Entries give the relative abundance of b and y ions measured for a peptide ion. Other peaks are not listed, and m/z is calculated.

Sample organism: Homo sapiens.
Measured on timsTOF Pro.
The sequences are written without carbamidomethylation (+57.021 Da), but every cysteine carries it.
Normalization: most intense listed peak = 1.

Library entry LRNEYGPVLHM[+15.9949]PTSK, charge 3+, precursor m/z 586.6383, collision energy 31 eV
x=234.145 y=0.32 [y2]
x=335.193 y=0.17 [y3]
x=358.673 y=0.39 [y6(2+)]
x=367.185 y=0.27 [b6(2+)]
x=384.235 y=0.37 [b3]
x=415.215 y=0.16 [y7(2+)]
x=415.711 y=0.40 [b7(2+)]
x=432.245 y=0.71 [y4]
x=465.246 y=0.36 [b8(2+)]
x=513.276 y=0.15 [y9(2+)]
x=513.278 y=0.55 [b4]
x=579.281 y=0.79 [y5]
x=590.317 y=0.24 [b10(2+)]
x=663.835 y=0.49 [b11(2+)]
x=676.341 y=0.10 [b5]
x=716.340 y=0.38 [y6]
x=733.363 y=1.00 [b6]
x=762.885 y=0.19 [b13(2+)]
x=829.424 y=0.18 [y7]
x=830.416 y=0.09 [b7]
x=928.492 y=0.14 [y8]
x=929.484 y=0.19 [b8]
x=1042.568 y=0.15 [b9]
x=1082.566 y=0.18 [y10]
x=1179.627 y=0.03 [b10]
x=1326.662 y=0.10 [b11]

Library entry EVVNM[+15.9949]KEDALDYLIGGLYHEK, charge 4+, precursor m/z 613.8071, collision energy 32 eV
x=207.111 y=0.44 [y3(2+)]
x=276.155 y=0.30 [y2]
x=328.187 y=0.47 [b3]
x=359.184 y=0.24 [b6(2+)]
x=413.214 y=0.49 [y3]
x=458.748 y=0.23 [y8(2+)]
x=481.218 y=0.05 [b8(2+)]
x=515.290 y=0.28 [y9(2+)]
x=516.737 y=0.24 [b9(2+)]
x=576.278 y=0.31 [y4]
x=589.265 y=0.25 [b5]
x=596.822 y=0.41 [y10(2+)]
x=630.792 y=0.42 [b11(2+)]
x=654.335 y=0.38 [y11(2+)]
x=689.362 y=0.26 [y5]
x=746.383 y=0.14 [y6]
x=746.396 y=0.12 [y13(2+)]
x=803.405 y=1.00 [y7]
x=916.489 y=0.45 [y8]
x=932.478 y=0.20 [y16(2+)]
x=1029.573 y=0.12 [y9]
x=1032.467 y=0.32 [b9]
x=1145.551 y=0.05 [b10]
x=1192.636 y=0.05 [y10]
x=1260.578 y=0.05 [b11]

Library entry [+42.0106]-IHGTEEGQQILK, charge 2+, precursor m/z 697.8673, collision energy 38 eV
x=260.197 y=0.26 [y2]
x=293.161 y=0.51 [b2]
x=350.182 y=0.40 [b3]
x=373.281 y=0.56 [y3]
x=451.230 y=0.35 [b4]
x=501.340 y=0.42 [y4]
x=580.273 y=0.65 [b5]
x=629.398 y=0.10 [y5]
x=686.420 y=0.60 [y6]
x=709.315 y=0.55 [b6]
x=766.337 y=0.20 [b7]
x=815.462 y=0.51 [y7]
x=894.395 y=0.27 [b8]
x=944.505 y=0.60 [y8]
x=1022.454 y=0.57 [b9]
x=1045.552 y=0.20 [y9]
x=1102.574 y=1.00 [y10]
x=1135.538 y=0.31 [b10]

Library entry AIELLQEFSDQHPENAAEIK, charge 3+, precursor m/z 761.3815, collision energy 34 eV
x=260.197 y=0.35 [y2]
x=314.171 y=1.00 [b3]
x=389.239 y=0.36 [y3]
x=427.255 y=0.45 [b4]
x=460.277 y=0.27 [y4]
x=504.759 y=0.62 [y9(2+)]
x=540.339 y=0.37 [b5]
x=568.788 y=0.36 [y10(2+)]
x=626.302 y=0.17 [y11(2+)]
x=645.357 y=0.37 [y6]
x=669.818 y=0.29 [y12(2+)]
x=743.352 y=0.45 [y13(2+)]
x=774.399 y=0.07 [y7]
x=797.440 y=0.19 [b7]
x=807.873 y=0.55 [y14(2+)]
x=871.452 y=0.43 [y8]
x=871.903 y=0.68 [y15(2+)]
x=911.934 y=0.47 [b16(2+)]
x=928.445 y=0.47 [y16(2+)]
x=944.509 y=0.38 [b8]
x=947.453 y=0.41 [b17(2+)]
x=984.987 y=0.75 [y17(2+)]
x=1008.511 y=0.23 [y9]
x=1049.508 y=0.33 [y18(2+)]
x=1146.568 y=0.28 [b10]
x=1338.628 y=0.36 [y12]

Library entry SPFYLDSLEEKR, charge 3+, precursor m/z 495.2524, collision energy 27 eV
x=303.214 y=0.65 [y2]
x=332.160 y=0.38 [b3]
x=432.257 y=0.51 [y3]
x=495.267 y=0.93 [y8(2+)]
x=561.299 y=0.91 [y4]
x=576.798 y=0.78 [y9(2+)]
x=650.333 y=1.00 [y10(2+)]
x=655.319 y=0.76 [b11(2+)]
x=674.383 y=0.48 [y5]
x=723.335 y=0.66 [b6]
x=761.415 y=0.47 [y6]
x=810.367 y=0.43 [b7]
x=876.442 y=0.69 [y7]
x=989.526 y=0.34 [y8]
x=1152.589 y=0.43 [y9]

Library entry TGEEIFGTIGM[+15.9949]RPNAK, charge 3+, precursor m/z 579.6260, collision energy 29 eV
x=288.119 y=0.22 [b3]
x=417.162 y=0.58 [b4]
x=429.246 y=0.26 [y4]
x=502.271 y=0.39 [y9(2+)]
x=530.246 y=0.12 [b5]
x=530.782 y=1.00 [y10(2+)]
x=585.347 y=0.15 [y5]
x=604.316 y=0.53 [y11(2+)]
x=660.858 y=0.22 [y12(2+)]
x=725.380 y=0.28 [y13(2+)]
x=732.382 y=0.05 [y6]
x=789.404 y=0.72 [y7]
x=789.901 y=0.30 [y14(2+)]
x=818.412 y=0.25 [y15(2+)]
x=902.488 y=0.20 [y8]
x=1003.535 y=0.35 [y9]
x=1060.557 y=0.27 [y10]
x=1207.625 y=0.17 [y11]
x=1320.709 y=0.22 [y12]

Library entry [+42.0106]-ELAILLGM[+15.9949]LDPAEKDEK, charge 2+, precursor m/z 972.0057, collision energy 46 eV
x=276.155 y=0.19 [y2]
x=285.145 y=0.36 [b2]
x=356.182 y=0.69 [b3]
x=391.182 y=0.51 [y3]
x=469.266 y=0.66 [b4]
x=519.277 y=0.42 [y4]
x=582.350 y=1.00 [b5]
x=648.320 y=0.23 [y5]
x=695.434 y=0.18 [b6]
x=752.455 y=0.53 [b7]
x=816.410 y=0.57 [y7]
x=931.437 y=0.42 [y8]
x=1044.521 y=0.09 [y9]
x=1127.602 y=0.29 [b10]
x=1191.556 y=0.33 [y10]
x=1248.578 y=0.26 [y11]
x=1361.662 y=0.18 [y12]
x=1474.746 y=0.32 [y13]

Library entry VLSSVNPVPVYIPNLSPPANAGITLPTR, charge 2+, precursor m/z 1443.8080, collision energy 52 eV
x=373.219 y=0.38 [y3]
x=486.303 y=0.15 [y4]
x=587.351 y=0.67 [y5]
x=600.335 y=0.64 [b6]
x=796.456 y=0.61 [b8]
x=828.494 y=0.60 [y8]
x=893.509 y=0.24 [b9]
x=992.578 y=0.47 [b10]
x=1155.641 y=0.28 [b11]
x=1207.679 y=1.00 [y12]
x=1268.725 y=0.68 [b12]
x=1294.711 y=0.59 [y13]

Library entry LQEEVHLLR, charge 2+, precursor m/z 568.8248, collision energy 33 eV
x=242.150 y=0.24 [b2]
x=288.203 y=0.17 [y2]
x=371.193 y=0.18 [b3]
x=401.287 y=0.63 [y3]
x=500.235 y=0.25 [b4]
x=538.346 y=0.81 [y4]
x=599.304 y=0.05 [b5]
x=637.414 y=0.29 [y5]
x=736.362 y=0.25 [b6]
x=766.457 y=0.40 [y6]
x=849.446 y=0.21 [b7]
x=895.500 y=1.00 [y7]
x=1023.558 y=0.35 [y8]